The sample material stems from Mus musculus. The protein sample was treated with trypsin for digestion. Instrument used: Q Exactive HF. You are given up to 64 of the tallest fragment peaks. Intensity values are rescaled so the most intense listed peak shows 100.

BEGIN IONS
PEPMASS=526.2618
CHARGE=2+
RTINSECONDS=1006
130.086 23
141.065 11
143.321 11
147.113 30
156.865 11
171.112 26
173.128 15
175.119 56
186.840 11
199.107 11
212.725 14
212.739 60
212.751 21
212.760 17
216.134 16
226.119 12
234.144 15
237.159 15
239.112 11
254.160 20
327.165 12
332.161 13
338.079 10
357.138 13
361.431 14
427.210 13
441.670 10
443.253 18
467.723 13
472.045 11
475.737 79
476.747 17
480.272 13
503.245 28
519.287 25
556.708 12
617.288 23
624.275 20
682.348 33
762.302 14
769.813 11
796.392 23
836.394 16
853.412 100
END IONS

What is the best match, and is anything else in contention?
TPGNYESKR (prob. 99%)

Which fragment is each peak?
y7	853.412
y8^2	475.737
y1	175.119
y5	682.348
a2	171.112
y4	519.287
y6	796.392
int SK	216.134
y7-NH3	836.394
y7^2	427.210
b2	199.107

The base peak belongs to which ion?
The peak at m/z 853.412 belongs to y7, i.e. the last 7 residues (GNYESKR), charge 1+.